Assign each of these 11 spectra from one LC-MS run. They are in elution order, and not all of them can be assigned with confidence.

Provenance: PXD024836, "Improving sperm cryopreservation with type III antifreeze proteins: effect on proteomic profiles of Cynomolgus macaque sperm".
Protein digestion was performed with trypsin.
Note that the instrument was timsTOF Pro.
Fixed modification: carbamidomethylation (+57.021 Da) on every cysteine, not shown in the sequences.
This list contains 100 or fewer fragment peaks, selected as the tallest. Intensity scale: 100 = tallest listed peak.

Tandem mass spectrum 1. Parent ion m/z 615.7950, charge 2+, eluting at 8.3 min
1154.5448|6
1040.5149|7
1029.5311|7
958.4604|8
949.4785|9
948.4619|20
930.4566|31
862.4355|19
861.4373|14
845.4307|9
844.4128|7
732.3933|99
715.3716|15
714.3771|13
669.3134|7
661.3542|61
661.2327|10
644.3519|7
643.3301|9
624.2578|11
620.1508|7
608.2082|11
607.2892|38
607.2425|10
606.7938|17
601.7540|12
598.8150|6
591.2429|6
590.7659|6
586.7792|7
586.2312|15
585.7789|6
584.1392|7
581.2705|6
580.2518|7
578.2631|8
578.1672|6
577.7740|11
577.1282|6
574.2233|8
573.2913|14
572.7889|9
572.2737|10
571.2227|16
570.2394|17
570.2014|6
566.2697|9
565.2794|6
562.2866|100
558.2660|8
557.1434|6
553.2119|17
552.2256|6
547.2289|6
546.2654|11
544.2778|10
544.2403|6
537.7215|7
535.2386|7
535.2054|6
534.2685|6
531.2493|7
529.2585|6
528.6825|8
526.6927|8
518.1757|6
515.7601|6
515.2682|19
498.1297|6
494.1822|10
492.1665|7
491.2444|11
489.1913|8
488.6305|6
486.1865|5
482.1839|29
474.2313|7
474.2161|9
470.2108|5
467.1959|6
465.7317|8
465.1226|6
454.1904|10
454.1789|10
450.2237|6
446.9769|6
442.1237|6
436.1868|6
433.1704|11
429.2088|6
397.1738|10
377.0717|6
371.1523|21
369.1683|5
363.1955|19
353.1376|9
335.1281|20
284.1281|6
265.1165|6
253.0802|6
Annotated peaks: {"y3 +STR": 363.1955, "y5 +AQ": 562.2866, "y6 +V": 661.3542, "y7 +A": 732.3933, "y8 +E": 861.4373, "y9 +S[Dehydrated]": 930.4566, "y9++": 465.7317, "y10 +V": 1029.5311, "y10++": 515.2682, "b6": 570.2394, "b7 +V": 669.3134, "y4-NH3": 474.2313, "y5-H2O": 544.2778, "y7-H2O": 714.3771, "y7-NH3": 715.3716, "y8-NH3": 844.4128, "b4-NH3": 353.1376, "b5-NH3": 482.1839, "parent-H2O++": 606.7938, "parent-NH3++": 607.2892}
Sequence: SNVS[Dehydrated]EAVAQSTR - low / S[Dehydrated]NVSEAVAQSTR - very low
The site of the modification is ambiguous.

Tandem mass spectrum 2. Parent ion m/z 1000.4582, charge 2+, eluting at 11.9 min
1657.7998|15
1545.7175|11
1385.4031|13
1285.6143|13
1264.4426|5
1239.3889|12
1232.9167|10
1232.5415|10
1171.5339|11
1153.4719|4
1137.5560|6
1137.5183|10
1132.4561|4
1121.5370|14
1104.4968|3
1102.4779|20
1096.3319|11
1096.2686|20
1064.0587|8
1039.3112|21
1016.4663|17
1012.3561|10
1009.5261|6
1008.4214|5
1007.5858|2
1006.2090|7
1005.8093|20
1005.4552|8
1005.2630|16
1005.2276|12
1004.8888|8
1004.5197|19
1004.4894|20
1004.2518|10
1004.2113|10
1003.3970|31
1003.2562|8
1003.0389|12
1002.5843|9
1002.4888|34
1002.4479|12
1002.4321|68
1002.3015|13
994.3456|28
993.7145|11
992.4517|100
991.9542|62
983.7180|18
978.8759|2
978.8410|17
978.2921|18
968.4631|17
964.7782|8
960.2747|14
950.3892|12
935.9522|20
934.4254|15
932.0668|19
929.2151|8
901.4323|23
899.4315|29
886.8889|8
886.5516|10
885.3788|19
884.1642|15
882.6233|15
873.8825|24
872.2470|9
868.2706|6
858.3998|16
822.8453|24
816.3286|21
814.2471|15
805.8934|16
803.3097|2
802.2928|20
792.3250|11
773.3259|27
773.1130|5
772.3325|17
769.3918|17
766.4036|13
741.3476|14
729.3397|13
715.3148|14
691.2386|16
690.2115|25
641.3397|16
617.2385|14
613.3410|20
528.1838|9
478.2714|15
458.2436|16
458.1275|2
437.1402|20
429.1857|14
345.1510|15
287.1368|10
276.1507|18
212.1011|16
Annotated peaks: {"y3 +PGN": 287.1368, "y7": 715.3148, "y8 +G": 772.3325, "y11 +SDK": 1102.4779, "b4": 478.2714, "b5 +Y": 641.3397, "b6 +Q": 769.3918, "b11": 1285.6143, "b17++": 934.4254, "y16-H2O++": 885.3788, "b8-NH3": 968.4631, "a5": 613.3410, "parent-NH3++": 991.9542, "parent-NH3++ iso1": 992.4517}
Sequence: VLQHYQESDKGEELGPGN - very low

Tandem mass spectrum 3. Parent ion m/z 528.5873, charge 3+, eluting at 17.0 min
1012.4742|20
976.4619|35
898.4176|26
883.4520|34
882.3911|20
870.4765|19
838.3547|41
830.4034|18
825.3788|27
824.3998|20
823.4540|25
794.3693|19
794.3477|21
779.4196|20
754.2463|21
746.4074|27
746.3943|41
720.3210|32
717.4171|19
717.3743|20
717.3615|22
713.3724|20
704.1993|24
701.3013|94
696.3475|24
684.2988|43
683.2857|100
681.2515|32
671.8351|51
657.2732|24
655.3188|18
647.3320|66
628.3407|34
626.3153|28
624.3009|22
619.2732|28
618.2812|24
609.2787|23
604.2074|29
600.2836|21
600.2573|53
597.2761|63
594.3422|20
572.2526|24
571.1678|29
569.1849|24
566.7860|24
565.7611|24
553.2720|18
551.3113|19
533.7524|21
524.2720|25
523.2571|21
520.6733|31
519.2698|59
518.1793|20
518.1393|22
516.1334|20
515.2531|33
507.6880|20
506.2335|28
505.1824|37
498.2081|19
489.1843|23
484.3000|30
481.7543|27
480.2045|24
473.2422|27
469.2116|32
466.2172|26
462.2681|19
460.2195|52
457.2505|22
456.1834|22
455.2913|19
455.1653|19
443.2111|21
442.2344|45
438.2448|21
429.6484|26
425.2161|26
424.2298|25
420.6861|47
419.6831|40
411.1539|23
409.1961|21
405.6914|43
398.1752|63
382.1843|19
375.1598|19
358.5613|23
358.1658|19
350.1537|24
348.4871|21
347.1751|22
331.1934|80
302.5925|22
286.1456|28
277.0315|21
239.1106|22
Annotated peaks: none made
Sequence: no peptide assigned

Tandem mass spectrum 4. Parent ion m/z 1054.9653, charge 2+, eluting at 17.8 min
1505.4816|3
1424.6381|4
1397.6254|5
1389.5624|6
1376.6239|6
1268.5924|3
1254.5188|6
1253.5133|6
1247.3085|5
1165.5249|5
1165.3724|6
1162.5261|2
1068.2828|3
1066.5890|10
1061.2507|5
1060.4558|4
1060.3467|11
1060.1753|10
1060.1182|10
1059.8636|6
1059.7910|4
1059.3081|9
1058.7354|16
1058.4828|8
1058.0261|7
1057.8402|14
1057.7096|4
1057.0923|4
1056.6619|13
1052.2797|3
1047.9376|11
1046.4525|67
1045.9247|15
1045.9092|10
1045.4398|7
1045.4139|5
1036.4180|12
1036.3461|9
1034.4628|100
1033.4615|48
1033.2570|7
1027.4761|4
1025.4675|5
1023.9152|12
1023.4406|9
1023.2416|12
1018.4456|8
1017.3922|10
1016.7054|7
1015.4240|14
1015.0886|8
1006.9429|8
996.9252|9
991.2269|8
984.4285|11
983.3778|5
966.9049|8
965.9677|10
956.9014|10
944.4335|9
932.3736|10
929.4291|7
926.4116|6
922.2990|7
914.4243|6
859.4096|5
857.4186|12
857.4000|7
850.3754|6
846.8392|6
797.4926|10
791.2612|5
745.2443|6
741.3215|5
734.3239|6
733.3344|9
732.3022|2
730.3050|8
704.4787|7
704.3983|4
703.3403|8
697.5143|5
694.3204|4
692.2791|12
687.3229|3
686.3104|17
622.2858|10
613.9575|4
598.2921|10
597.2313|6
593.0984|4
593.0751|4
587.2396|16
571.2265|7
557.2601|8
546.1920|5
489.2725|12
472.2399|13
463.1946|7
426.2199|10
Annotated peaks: {"y4": 489.2725, "y6 +ED": 733.3344, "y16++": 956.9014, "b5": 557.2601, "b6 +E": 686.3104, "b7 +K[Carbamyl]": 857.4186, "b8 +S": 944.4335, "b12": 1376.6239, "y4-NH3": 472.2399, "y8-NH3": 932.3736, "y17-NH3++": 996.9252, "b8-H2O": 926.4116, "b9-H2O": 1027.4761, "b11-H2O++": 622.2858, "parent-NH3++": 1046.4525}
Sequence: VPTQMEK[Carbamyl]STDTDEDNVTR - very low

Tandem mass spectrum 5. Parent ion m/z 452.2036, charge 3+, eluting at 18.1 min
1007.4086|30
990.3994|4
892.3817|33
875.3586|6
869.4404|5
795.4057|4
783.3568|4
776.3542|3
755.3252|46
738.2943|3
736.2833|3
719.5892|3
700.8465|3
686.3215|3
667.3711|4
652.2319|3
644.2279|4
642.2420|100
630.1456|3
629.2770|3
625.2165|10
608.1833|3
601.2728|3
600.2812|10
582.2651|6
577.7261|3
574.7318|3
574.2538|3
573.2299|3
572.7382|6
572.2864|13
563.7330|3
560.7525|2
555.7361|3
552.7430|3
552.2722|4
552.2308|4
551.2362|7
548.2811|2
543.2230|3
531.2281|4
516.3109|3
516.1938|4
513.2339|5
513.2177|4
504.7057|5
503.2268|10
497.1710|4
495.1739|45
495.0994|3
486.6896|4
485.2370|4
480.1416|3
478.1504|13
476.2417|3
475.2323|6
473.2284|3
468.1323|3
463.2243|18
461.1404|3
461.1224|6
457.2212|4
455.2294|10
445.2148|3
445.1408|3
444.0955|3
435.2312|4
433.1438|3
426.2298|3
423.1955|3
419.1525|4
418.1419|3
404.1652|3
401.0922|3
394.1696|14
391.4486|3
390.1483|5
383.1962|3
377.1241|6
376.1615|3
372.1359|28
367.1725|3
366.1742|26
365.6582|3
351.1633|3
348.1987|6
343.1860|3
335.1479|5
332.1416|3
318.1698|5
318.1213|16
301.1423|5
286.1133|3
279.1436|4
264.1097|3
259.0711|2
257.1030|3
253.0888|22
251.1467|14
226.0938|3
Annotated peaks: {"y2 +CR": 335.1479, "y3 +C": 495.1739, "y4 +F": 642.2420, "y5 +I": 755.3252, "y6 +H": 892.3817, "y7 +D": 1007.4086, "y8++ +H": 572.7382, "y9++ +I": 629.2770, "b3 +PIH": 348.1987, "b4 +D": 463.2243, "b5 +H": 600.2812, "y2-NH3": 318.1213, "y3-NH3": 478.1504, "y4-NH3": 625.2165, "y5-NH3": 738.2943, "y6-NH3": 875.3586, "y8-H2O++": 563.7330, "b4-H2O": 445.2148, "a4": 435.2312, "a5": 572.2864, "internal-IH": 251.1467, "internal-HD": 253.0888, "internal-IHD": 366.1742, "internal-HDH": 390.1483, "internal-FCC": 468.1323, "internal-IHDH": 503.2268}
Sequence: PIHDHIFCCR - high
Modified residues: only the fixed ones; Backbone bonds with an ion: 8 of 9; Residues whose order the peaks leave open: C9-R10

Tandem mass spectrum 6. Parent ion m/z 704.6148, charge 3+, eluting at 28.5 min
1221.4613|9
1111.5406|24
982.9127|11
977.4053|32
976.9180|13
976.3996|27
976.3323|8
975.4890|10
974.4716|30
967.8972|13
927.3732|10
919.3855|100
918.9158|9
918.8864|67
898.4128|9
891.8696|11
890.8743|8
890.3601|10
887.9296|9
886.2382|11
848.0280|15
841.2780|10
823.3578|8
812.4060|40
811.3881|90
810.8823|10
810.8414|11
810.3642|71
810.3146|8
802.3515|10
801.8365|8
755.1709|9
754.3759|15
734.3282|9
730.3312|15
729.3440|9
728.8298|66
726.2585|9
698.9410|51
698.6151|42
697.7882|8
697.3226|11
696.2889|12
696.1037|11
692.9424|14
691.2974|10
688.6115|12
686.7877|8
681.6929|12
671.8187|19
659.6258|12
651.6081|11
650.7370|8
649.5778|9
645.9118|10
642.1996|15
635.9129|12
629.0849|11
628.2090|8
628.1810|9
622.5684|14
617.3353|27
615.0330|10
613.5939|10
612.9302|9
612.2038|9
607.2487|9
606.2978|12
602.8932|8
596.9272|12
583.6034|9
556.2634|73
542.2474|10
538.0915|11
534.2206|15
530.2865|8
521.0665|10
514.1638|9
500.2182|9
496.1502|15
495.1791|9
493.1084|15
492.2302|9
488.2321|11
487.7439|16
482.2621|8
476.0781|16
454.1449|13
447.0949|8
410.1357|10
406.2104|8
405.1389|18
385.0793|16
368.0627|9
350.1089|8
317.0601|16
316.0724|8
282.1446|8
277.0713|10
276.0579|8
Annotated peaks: {"y5": 617.3353, "y6 +H": 754.3759, "y7++ +G": 406.2104, "y8 +Y": 974.4716, "y8++": 487.7439, "y9 +H": 1111.5406, "y9++": 556.2634, "y12++ +DMV": 728.8298, "y13++ +Y": 810.3642, "y15++ +GC": 918.8864, "y15+++": 612.9302, "y16++ +D": 976.3996, "b2 +CD": 276.0579, "b4 +GC": 493.1084, "y13-NH3++": 801.8365, "y16-NH3++": 967.8972, "b10-H2O++": 642.1996, "parent-H2O+++": 698.6151, "parent-NH3+++": 698.9410, "internal-YDM": 410.1357, "y15++ iso1": 919.3855}
Sequence: CDGCYDMVHYGHSNQLR - high
Modified residues: only the fixed ones; Backbone bonds with an ion: 9 of 16; Residues whose order the peaks leave open: G3-C4, D6-V8, S13-R17

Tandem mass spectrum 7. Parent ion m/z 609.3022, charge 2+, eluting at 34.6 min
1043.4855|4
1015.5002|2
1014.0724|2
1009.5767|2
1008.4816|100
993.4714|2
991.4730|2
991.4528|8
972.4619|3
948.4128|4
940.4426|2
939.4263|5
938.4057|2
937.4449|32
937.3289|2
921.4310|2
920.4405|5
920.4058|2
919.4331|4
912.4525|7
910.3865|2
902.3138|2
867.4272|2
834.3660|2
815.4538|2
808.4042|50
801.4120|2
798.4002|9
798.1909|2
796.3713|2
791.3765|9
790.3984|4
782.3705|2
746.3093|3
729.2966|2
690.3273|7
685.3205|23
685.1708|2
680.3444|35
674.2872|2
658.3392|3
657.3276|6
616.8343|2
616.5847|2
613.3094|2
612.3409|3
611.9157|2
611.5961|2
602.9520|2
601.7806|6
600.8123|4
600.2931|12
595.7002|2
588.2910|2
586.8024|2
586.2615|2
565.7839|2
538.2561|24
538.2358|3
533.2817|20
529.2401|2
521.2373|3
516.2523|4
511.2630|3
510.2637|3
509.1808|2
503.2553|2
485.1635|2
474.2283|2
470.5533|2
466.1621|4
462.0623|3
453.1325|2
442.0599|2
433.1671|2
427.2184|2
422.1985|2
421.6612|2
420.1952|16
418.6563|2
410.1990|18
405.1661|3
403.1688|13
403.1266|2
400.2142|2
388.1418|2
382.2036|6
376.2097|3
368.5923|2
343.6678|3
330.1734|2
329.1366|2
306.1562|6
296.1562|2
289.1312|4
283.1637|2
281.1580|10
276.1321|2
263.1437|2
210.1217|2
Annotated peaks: none made
Sequence: unidentified

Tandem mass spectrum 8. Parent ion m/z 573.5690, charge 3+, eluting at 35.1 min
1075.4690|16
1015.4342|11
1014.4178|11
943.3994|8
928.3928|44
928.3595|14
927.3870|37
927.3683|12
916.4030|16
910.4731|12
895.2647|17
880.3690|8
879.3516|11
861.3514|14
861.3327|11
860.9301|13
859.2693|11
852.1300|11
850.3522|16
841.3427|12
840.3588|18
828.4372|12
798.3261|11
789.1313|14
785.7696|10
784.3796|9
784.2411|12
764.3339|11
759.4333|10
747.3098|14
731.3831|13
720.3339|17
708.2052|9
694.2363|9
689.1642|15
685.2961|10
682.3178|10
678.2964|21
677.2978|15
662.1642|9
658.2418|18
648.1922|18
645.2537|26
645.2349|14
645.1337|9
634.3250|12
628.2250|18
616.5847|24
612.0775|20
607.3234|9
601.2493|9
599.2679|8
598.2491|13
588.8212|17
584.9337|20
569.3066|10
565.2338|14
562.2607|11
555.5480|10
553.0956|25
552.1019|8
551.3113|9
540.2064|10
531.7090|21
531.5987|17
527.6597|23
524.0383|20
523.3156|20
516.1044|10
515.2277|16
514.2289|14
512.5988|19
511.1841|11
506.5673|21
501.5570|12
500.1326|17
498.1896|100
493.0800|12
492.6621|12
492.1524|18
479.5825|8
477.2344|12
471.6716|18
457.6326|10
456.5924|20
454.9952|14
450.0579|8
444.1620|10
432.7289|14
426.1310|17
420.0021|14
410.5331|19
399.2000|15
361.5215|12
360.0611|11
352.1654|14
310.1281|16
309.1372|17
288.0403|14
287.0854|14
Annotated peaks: {"y3 +SHR": 399.2000, "y4 +D": 514.2289, "y5 +Y": 677.2978, "y6 +Y": 840.3588, "y7 +S": 927.3870, "b5": 498.1896, "b6 +F": 645.2537, "b8 +FS": 879.3516, "b6-NH3": 628.2250, "b8-H2O": 861.3514}
Sequence: QS[Dehydrated]ANDFFSYYDSHR - very low / QSAND[Dehydrated]FFSYYDSHR - very low
The site of the modification is ambiguous.

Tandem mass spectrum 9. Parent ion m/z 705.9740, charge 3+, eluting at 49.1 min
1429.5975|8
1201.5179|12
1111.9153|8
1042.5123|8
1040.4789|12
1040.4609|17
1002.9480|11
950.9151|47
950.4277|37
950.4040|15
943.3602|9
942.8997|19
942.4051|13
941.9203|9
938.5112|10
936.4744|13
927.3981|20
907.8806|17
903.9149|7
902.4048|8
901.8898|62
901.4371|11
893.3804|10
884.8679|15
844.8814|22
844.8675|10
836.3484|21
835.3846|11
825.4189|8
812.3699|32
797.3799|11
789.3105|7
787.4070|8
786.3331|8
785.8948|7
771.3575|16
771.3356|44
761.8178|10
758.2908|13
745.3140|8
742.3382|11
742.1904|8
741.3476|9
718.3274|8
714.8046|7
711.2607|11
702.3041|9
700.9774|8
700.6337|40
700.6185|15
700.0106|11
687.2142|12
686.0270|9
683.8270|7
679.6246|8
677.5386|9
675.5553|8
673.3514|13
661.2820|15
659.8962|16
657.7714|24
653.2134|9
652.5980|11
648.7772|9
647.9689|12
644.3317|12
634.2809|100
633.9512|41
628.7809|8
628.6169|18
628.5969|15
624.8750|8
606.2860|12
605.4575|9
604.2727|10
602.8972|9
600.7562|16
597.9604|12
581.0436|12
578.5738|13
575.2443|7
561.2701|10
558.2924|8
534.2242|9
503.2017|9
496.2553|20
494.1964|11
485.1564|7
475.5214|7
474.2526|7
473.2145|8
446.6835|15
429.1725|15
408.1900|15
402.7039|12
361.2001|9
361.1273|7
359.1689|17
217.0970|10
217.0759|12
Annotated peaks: {"y2 +WR": 361.2001, "y4 +NE": 604.2727, "y5 +H": 741.3476, "y6 +A": 812.3699, "y7 +D": 927.3981, "y8 +L": 1040.4789, "y9++ +C": 600.7562, "y11++ +NN": 714.8046, "y12++ +I": 771.3575, "y13++ +F": 844.8814, "y14++ +N": 901.8898, "y15++ +P": 950.4277, "y15+++": 633.9512, "b5": 575.2443, "y3-NH3": 473.2145, "y10-H2O++": 648.7772, "y14-NH3++": 893.3804, "y15-NH3++": 941.9203, "internal-PNF": 359.1689}
Sequence: TDPNFINNCLDAHNEWR - high
Modified residues: only the fixed ones; Backbone bonds with an ion: 12 of 16; Residues whose order the peaks leave open: T1-D2, N14-E15, W16-R17

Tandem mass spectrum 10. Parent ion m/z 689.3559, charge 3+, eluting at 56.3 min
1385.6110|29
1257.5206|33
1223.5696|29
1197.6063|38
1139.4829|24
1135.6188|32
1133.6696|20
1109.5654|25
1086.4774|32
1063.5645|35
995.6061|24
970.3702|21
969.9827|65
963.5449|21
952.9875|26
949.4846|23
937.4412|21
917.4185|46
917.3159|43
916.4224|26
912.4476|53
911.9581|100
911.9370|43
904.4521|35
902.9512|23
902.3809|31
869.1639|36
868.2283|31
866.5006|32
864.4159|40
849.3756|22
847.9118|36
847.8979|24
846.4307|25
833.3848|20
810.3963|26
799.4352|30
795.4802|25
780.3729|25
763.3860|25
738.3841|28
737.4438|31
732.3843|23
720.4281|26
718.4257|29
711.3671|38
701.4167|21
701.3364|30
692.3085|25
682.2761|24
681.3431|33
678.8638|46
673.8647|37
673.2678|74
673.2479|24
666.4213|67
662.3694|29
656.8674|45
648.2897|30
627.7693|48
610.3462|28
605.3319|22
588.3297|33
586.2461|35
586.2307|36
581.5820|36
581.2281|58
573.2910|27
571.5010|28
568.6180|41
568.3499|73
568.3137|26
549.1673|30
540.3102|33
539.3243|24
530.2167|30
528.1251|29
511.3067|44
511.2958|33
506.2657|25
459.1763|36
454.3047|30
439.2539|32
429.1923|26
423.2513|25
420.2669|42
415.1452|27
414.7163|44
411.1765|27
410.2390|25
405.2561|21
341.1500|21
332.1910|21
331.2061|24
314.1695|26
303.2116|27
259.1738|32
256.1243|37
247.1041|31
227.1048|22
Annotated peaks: none made
Sequence: not identified

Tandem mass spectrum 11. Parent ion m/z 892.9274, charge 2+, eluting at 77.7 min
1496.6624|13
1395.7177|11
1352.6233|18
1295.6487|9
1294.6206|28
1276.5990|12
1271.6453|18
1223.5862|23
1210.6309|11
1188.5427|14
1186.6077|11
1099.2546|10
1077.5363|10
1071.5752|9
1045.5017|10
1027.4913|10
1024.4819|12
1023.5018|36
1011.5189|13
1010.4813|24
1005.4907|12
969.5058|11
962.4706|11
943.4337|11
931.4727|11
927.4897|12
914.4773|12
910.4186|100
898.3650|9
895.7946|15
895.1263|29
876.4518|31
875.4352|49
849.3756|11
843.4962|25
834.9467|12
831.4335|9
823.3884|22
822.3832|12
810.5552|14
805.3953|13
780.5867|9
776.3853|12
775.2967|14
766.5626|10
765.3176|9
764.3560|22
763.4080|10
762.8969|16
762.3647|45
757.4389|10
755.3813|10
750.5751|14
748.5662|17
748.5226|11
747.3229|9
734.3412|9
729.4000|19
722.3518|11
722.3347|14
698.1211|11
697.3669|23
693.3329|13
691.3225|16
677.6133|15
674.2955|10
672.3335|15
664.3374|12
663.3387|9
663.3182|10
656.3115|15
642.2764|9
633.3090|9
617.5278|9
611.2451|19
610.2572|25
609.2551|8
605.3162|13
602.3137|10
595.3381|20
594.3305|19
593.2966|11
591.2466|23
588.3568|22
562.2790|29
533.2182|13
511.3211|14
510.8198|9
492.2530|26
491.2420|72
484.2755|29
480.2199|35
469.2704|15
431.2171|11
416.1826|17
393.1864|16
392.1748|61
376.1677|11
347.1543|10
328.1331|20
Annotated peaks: {"y2 +W[Dioxidation]R": 393.1864, "y3 +S": 480.2199, "y4 +E": 609.2551, "y5 +L": 722.3518, "y6 +T": 823.3884, "y7 +S": 910.4186, "y8 +L": 1023.5018, "y10 +EA": 1223.5862, "y11 +A": 1294.6206, "b3 +DLY": 392.1748, "b4 +V": 491.2420, "b5 +A": 562.2790, "b6 +E": 691.3225, "b7 +A": 762.3647, "b8 +L": 875.4352, "b9 +S": 962.4706, "y2-NH3": 376.1677, "y4-H2O": 591.2466, "y6-H2O": 805.3953, "y8-H2O": 1005.4907, "y9-NH3": 1077.5363, "y11-H2O": 1276.5990, "b10-H2O": 1045.5017}
Sequence: DLYVAEALSTLESW[Dioxidation]R - fairly high
Modified residues: dioxidation on W14; Backbone bonds with an ion: 11 of 14; Residues whose order the peaks leave open: D1-Y3, W14-R15